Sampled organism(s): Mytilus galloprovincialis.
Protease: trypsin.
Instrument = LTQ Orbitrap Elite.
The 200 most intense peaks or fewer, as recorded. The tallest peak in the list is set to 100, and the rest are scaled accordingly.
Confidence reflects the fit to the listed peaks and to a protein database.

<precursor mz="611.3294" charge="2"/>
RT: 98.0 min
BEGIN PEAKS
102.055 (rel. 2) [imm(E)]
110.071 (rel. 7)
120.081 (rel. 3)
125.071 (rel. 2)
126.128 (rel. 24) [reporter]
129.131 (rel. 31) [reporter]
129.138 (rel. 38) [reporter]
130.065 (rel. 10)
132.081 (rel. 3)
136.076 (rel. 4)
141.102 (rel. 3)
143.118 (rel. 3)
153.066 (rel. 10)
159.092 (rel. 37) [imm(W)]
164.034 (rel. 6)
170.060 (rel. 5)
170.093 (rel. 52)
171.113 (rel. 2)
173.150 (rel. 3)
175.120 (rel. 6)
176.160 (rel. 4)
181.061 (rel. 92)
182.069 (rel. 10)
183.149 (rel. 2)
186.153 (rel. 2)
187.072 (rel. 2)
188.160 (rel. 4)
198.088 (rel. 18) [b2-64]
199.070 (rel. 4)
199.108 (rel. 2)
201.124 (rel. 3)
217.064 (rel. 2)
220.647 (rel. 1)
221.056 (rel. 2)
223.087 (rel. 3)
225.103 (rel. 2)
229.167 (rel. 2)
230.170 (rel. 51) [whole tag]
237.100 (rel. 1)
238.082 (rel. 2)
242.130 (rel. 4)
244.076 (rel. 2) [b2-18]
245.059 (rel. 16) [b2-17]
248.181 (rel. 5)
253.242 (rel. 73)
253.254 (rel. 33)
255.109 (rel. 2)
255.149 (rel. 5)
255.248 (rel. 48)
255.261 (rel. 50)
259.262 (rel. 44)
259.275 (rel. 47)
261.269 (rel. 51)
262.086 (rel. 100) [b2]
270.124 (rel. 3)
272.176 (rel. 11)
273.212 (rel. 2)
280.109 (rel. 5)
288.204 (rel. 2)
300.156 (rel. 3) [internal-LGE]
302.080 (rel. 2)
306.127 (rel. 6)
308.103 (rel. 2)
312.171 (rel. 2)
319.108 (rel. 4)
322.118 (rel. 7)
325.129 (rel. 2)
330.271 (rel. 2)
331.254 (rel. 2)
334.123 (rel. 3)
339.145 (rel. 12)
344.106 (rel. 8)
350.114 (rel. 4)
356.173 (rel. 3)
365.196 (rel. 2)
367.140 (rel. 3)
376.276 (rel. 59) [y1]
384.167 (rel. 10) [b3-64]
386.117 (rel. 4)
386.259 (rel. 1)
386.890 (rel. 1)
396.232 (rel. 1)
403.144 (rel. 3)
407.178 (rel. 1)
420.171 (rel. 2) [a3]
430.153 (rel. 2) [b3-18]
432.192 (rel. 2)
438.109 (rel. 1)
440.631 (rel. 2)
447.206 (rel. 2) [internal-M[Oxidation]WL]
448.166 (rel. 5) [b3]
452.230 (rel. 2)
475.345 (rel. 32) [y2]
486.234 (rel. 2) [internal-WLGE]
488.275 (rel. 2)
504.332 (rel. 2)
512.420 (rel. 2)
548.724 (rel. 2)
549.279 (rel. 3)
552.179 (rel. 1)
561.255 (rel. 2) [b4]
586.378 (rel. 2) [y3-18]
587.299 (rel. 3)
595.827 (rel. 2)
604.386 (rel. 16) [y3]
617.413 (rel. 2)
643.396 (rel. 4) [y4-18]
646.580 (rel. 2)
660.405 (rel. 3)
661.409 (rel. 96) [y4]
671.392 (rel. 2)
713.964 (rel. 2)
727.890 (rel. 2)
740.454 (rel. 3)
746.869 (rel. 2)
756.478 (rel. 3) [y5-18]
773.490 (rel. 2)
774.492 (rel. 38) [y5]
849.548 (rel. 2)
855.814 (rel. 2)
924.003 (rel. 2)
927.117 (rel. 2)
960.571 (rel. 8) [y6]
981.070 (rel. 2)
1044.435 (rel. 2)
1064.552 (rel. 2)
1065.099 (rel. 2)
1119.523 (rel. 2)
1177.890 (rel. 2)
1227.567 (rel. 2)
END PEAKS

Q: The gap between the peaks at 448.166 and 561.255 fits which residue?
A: The spacing comes out at 113.089. That corresponds to leucine or isoleucine (L/I), residue mass 113.084.

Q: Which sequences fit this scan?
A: NM[Oxidation]WLGEVK[TMT6plex]
How sure: 99%

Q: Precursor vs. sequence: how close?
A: The calculated m/z is 611.3286, so the error is +1.3 ppm.

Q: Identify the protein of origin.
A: Aspartate aminotransferase (MGAL_10B071831, A0A8B6G9A0), residues 336 to 343.

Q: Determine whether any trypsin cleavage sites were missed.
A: Missed cleavages: none.

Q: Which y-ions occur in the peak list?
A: y1, y2, y3, y4, y5 and y6.